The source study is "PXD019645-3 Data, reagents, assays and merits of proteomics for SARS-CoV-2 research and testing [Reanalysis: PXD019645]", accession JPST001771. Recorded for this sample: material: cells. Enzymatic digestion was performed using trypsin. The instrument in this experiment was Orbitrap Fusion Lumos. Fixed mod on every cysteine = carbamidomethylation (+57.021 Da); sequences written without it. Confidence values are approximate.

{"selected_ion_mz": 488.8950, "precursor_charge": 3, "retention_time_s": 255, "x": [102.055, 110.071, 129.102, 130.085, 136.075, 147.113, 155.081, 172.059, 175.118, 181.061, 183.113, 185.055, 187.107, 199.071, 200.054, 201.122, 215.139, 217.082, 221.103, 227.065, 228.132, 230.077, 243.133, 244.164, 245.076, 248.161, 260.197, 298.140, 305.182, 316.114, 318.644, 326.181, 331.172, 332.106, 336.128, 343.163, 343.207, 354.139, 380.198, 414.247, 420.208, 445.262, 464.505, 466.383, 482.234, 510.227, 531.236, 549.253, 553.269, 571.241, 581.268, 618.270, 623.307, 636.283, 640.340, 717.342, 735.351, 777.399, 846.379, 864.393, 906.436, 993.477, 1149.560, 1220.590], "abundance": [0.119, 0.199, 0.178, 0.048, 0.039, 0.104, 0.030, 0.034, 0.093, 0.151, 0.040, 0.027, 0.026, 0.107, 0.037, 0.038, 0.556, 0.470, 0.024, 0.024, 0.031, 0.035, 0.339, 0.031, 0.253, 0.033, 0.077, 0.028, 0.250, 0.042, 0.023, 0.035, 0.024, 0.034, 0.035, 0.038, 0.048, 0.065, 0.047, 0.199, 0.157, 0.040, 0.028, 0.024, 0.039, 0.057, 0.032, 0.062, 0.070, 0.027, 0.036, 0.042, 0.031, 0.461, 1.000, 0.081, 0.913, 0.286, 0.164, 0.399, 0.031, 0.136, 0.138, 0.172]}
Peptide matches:
  DEAGVSEHPEAPAR 99%
Modified residues: none | Monoisotopic mass: 1463.6641 Da | Intensity explained: 41% | Backbone bonds with an ion: 9 of 13 | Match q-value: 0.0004 | Measured neutral mass: 1463.663 Da
Peak annotations:
E immonium	102.06
H immonium	110.07
y1	175.12
a2	217.08
b2-H2O	227.07
int. AGV	228.13
b2	245.08
int. PEA	298.14
b3	316.11
y3-NH3	326.18
int. SEH-H2O	336.13
y3	343.21
int. SEH	354.14
y7-H2O++	380.20
y4	414.25
y6-NH3	623.31
y6	640.34
y7	777.40
y8	906.44
y9	993.48
y11	1149.56
y12	1220.59